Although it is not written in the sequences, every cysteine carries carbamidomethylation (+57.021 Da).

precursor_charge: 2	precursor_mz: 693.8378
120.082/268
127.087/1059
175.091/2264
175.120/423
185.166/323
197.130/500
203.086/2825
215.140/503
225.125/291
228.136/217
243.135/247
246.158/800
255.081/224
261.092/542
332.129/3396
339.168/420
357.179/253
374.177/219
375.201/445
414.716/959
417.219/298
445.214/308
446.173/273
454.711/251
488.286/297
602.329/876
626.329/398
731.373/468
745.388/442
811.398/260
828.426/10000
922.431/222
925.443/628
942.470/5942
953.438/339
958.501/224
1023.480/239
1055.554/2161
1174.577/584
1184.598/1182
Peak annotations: {"828.43": "y7", "942.47": "y8", "332.13": "b3", "203.09": "b2", "175.09": "a2", "1055.55": "y9", "1184.60": "y10", "414.72": "y7 2+", "602.33": "y5", "246.16": "y2", "925.44": "y8-NH3", "261.09": "internal ME", "215.14": "internal EI-CO", "731.37": "y6", "375.20": "y3", "175.12": "y1", "339.17": "internal EIN-H2O", "445.21": "b4", "417.22": "a4", "488.29": "y4", "225.13": "internal EI-H2O", "811.40": "y7-NH3", "357.18": "internal EIN", "243.14": "internal EI", "374.18": "internal MEI", "228.14": "internal IN"}
Proposed sequence: AMEINPENIEAR (99%)
PTMs: none
Chemical formula: C57H95N17O21S
Theoretical neutral mass: 1385.6609 Da
Error: +0.1 ppm
Bond coverage: 10 of 11
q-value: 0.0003
Residues the ladder does not order: A1-M2

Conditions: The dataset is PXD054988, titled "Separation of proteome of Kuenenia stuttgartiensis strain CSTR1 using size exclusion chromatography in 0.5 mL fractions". Sample species: Candidatus Kuenenia stuttgartensis. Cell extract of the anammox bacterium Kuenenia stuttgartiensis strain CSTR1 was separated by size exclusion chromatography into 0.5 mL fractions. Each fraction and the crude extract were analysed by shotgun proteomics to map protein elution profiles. Sample details: run type: fraction series; strain: CSTR1; material: cell extract; extract: size exclusion fraction F3 (0.5 mL); fraction: F3. The sample was digested using trypsin. The measurements used Orbitrap Fusion as the mass spectrometer and HCD for fragmentation.